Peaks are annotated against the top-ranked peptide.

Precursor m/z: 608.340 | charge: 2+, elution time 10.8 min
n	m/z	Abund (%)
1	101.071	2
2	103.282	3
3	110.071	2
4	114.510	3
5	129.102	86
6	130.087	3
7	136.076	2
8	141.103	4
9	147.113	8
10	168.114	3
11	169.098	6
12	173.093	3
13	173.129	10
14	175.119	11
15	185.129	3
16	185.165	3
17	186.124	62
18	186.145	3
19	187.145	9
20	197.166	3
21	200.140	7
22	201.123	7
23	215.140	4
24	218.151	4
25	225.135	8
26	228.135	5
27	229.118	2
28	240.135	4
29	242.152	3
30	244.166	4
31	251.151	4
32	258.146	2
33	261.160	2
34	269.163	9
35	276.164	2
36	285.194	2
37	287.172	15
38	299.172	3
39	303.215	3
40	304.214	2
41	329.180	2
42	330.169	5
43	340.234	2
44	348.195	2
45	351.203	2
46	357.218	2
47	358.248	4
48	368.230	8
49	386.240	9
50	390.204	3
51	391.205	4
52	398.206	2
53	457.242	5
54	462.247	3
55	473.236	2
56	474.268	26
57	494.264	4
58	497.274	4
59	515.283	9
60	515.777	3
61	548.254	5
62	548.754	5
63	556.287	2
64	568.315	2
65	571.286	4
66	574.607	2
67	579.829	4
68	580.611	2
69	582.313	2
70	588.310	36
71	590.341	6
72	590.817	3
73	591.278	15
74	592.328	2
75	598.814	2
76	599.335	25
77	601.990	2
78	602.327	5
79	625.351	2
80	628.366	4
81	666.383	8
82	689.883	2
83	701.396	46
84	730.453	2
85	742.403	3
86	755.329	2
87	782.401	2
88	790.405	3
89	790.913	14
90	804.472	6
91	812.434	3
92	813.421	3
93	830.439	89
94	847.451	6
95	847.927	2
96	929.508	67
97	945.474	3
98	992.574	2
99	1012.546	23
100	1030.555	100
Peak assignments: 175.119 -> y1, 276.164 -> y2, 474.268 -> y4, 588.310 -> y5, 701.396 -> y6, 351.203 -> y6++, 830.439 -> y7, 929.508 -> y8, 1030.555 -> y9, 515.777 -> y9++, 579.829 -> y10++, 186.124 -> b2, 287.172 -> b3, 386.240 -> b4, 515.283 -> b5, 258.146 -> b5++, 628.366 -> b6, 457.242 -> y4-NH3, 571.286 -> y5-NH3, 812.434 -> y7-H2O, 1012.546 -> y9-H2O, 168.114 -> b2-H2O, 169.098 -> b2-NH3, 269.163 -> b3-H2O, 368.230 -> b4-H2O, 497.274 -> b5-H2O, 462.247 -> b9-NH3++, 358.248 -> a4, 599.335 -> p-H2O++, 173.129 -> TV-CO internal, 200.140 -> IN-CO internal, 201.123 -> TV internal, 228.135 -> IN internal, 229.118 -> VE internal, 330.169 -> TVE internal
Peptide matches: {"GKTVEINPTTR": "very strong"}
Molecular formula: C51H90N16O18
Monoisotopic mass: 1214.6619 Da
Intensity explained: 66%
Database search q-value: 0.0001
From protein: Coenzyme F420 hydrogenase subunit alpha (frcA, Q6LZ09)
Residues: 2-12
Neutral mass: 1214.665 Da

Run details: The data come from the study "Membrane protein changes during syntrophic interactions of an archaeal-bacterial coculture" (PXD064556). Organisms in this study: Nitratidesulfovibrio vulgaris str. Hildenborough and Methanococcus maripaludis S2. The protease used was trypsin. Run on Orbitrap Exploris 480, fragmented with HCD.